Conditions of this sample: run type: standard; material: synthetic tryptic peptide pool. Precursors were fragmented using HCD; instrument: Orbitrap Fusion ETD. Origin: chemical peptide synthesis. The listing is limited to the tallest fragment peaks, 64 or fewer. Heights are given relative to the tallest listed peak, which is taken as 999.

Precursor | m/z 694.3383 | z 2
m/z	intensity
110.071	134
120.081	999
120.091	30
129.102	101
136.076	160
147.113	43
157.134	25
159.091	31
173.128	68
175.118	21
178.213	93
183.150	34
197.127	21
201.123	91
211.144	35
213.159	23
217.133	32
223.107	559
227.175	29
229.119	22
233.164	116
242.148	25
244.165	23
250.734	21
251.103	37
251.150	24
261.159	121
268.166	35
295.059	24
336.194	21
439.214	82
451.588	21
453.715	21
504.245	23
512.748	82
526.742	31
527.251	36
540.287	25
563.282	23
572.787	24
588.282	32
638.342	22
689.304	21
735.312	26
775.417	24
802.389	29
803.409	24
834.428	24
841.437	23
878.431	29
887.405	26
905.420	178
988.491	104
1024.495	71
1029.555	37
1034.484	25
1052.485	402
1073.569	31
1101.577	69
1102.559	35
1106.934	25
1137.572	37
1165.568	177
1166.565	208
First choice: SYLSHM(+15.99)GLFLFG
Confidence: high, 99%
Modified residues: oxidation on M6
Formula: C66H94N14O17S
Error: -1.6 ppm
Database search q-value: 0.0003
Termini: one end was not made by the enzyme
Ions assigned: immonium H (110.071), immonium F (120.081), immonium Y (136.076), internal LS-CO (173.128), internal LS (201.123), y2+ (223.107), internal LF-CO (233.164), b2+ (251.103), internal LF (261.159), y3+ (336.194), y9++ (512.748), b9++ (526.742), b9++ isotope (527.251), b5+ (588.282), b6+ (735.312), b8-H2O+ (887.405), b8+ (905.420), b9-CH4SO+ (988.491), y9+ (1024.495), b9-H2O+ (1034.484), b9+ (1052.485), y10-CH4SO+ (1073.569), b10-CH4SO+ (1101.577), y10+ (1137.572), b10+ (1165.568), b10+ isotope (1166.565)